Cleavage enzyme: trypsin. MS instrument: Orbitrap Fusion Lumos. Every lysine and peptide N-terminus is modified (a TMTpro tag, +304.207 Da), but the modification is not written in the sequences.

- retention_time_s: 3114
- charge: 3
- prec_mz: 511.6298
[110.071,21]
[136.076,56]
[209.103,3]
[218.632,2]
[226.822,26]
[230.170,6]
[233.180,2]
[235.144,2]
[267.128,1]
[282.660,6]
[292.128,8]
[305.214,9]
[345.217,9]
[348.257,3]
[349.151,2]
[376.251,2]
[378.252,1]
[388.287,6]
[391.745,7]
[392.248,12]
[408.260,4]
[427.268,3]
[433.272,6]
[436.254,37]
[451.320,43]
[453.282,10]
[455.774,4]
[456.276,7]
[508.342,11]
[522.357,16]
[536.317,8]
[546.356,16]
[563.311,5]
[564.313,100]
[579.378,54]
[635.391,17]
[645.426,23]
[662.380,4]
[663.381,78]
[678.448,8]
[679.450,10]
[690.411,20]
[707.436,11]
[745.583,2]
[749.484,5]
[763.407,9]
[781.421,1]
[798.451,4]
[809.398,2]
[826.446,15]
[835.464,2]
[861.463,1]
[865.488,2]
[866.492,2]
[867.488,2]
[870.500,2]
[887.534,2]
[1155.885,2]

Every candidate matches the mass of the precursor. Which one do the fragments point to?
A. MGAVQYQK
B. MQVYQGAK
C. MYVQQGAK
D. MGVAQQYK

B (MQVYQGAK). In terms of matched b and y ions, the counts are 6 for A, 9 for B, 6 for C and 4 for D.

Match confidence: 99%
Matched peaks: {"immonium Y": 136.076, "int YQ": 292.128, "intact tag": 305.214, "int YQG": 349.151, "a1": 408.260, "b1": 436.254, "y1": 451.320, "y2": 522.357, "a2": 536.317, "b2": 564.313, "y3": 579.378, "a3": 635.391, "b3": 663.381, "y4-NH3": 690.411, "y4": 707.436, "a4": 798.451, "b4": 826.446, "y5": 870.500}
Probably co-isolated: AGIVHAGIGK, charge 3, m/z 510.99; its peaks: b2 433.272, y2 508.342, b3 546.356, b4 645.426, y4 678.448, y5 749.484